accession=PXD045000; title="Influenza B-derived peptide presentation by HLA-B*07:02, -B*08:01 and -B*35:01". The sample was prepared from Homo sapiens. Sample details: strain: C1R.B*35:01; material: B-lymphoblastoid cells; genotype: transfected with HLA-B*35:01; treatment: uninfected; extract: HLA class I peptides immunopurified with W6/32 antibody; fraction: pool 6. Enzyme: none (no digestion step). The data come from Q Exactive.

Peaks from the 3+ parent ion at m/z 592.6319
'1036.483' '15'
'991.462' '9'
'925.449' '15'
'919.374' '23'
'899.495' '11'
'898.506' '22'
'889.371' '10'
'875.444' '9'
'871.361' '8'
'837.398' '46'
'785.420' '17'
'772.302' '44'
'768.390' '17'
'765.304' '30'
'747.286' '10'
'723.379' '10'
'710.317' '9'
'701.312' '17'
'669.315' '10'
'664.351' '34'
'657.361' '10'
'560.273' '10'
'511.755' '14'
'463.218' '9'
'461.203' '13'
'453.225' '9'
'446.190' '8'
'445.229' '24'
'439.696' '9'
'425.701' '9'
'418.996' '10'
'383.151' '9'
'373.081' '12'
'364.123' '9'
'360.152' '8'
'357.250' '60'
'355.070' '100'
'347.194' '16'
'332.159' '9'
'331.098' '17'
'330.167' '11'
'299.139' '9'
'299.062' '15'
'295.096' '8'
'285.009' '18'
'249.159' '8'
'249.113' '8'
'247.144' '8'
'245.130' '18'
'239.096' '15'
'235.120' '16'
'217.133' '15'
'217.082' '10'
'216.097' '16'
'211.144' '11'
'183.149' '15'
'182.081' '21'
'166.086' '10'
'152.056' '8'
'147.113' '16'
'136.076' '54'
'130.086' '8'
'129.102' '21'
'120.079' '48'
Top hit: EDHVM[+15.9949]HLLQNADPLK (highly likely, 90%)
PTMs: oxidation on M5; Chemical formula: C76H122N22O25S; Mass error: +3.7 ppm; Explained intensity: 26%; Cleavages seen: 6 of 14; From protein: HLA class II histocompatibility antigen gamma chain (CD74, P04233); Protein positions: 139-153; Observed mass: 1774.874 Da; Order not shown by the fragments: E1-H6, N10-D12, P13-L14
Annotation:
147.113  y1
357.250  y3
657.361  y6
785.420  y7
898.506  y8
765.304  b6
383.151  b6^2
439.696  b7^2
991.462  b8
560.273  b9^2
710.317  b12^2
129.102  y1-18
130.086  y1-17
768.390  y7-17
364.123  b3-18
747.286  b6-18
701.312  b12-18^2
217.082  a2